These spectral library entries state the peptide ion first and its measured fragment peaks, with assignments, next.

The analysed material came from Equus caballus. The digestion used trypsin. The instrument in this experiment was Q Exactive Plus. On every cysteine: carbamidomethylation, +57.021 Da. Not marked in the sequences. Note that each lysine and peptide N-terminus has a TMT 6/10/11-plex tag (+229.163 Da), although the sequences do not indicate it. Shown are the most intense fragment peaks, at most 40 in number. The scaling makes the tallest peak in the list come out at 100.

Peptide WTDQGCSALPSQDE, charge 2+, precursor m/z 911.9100
101.07 38 imm Q
110.07 20
136.08 17
138.05 39
148.06 25 y1
157.10 17 internal-PS-CO
168.07 13
185.09 26 internal-PS
204.09 21
216.10 37 internal-SQ
227.07 16
230.17 52 whole tag
244.09 15 internal-DQ
263.09 14 y2
295.14 41 internal-PSQ-H2O
313.15 28 internal-PSQ
331.13 17 internal-SQD
373.13 27 y3-H2O
391.15 15 y3
409.21 13
416.25 21 b1
428.18 46 internal-PSQD
478.17 11
517.30 11 b2
575.23 100 y5
632.32 56 b3
690.30 12
760.38 20 b4
817.41 18 b5
949.44 10 a6
950.43 11
977.43 19 b6
1036.48 14 a7
1046.45 11 b7-H2O
1064.46 41 b7
1107.51 28 a8
1117.49 22 b8-H2O
1135.50 83 b8
1220.60 15 a9
1248.59 57 b9
Assignment confidence: 99%

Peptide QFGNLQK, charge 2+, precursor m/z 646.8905
101.07 4 imm Q
110.07 8
120.08 8 imm F
133.04 3
136.08 4
173.15 6
175.12 3
175.16 8
186.15 4
188.16 10
230.17 100 whole tag
247.20 4
248.18 6
301.21 6
301.24 11
329.24 21
330.23 12 a1
358.23 22 b1
376.28 27 y1
414.29 4
428.31 10
458.28 3
504.34 9 y2
505.29 5 b2
541.39 5
562.32 3 b3
617.42 4 y3
638.38 8 precursor-NH3^2
676.36 11 b4
758.50 4
788.48 8 y5
789.45 8 b5
889.49 6
889.99 10
917.50 4 b6
935.55 12 y6
1118.62 4
1119.62 5
1135.65 18
1136.65 24
Assignment confidence: 99%